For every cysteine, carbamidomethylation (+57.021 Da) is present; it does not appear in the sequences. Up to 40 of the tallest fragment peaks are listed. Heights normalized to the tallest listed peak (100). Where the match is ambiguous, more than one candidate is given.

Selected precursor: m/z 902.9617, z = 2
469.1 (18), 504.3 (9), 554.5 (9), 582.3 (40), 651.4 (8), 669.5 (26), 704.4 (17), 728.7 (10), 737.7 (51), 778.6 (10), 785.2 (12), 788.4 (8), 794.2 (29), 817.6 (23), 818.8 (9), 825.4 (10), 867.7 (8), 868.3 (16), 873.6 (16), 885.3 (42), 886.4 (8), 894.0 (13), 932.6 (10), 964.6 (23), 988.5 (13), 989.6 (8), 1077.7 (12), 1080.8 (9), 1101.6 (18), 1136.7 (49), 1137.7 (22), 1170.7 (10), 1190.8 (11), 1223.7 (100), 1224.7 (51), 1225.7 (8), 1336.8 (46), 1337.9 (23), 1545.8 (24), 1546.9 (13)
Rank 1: SMLHLSGFDLSIEDLK
Match confidence: 0.99
Mods: none | Formula: C80H129N19O26S | Precursor error: +0.6 ppm | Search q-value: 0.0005 | Source protein: Transketolase (tkt, P45694) | Species: Bacillus subtilis | Neutral mass: 1803.909 Da | Specificity: one end was not made by the enzyme | Stretches of unproven order: S1-M2, G7-F8, S11-I12, E13-D14, L15-K16
Peak annotations:
mz,ion
504.3,y4
554.5,a5
582.3,b5
651.4,b6-18
669.5,b6
704.4,y6
728.7,y13-18^2
737.7,y13^2
785.2,y14-18^2
794.2,y14^2
817.6,y7
818.8,y7+i
873.6,b8
894.0,prec-18^2
932.6,y8
988.5,b9
989.6,b9+i
1101.6,b10
1136.7,y10
1137.7,y10+i
1170.7,b11-18
1223.7,y11
1224.7,y11+i
1336.8,y12
1337.9,y12+i
1545.8,b14
1546.9,b14+i

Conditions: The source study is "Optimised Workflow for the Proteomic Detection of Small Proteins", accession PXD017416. Source organism: Bacillus subtilis subsp. subtilis str. 168. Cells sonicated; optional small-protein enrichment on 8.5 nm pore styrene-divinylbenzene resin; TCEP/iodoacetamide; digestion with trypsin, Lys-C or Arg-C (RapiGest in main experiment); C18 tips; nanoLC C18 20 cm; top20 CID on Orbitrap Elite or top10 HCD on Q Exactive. Sample details: strain: 168 trp+; material: cells; extract: trypsin digest; method: LTQ Orbitrap Elite, CID. The sample was digested using trypsin. Fragmentation was carried out by CID. MS2 resolution: low (0.5 m/z tolerance).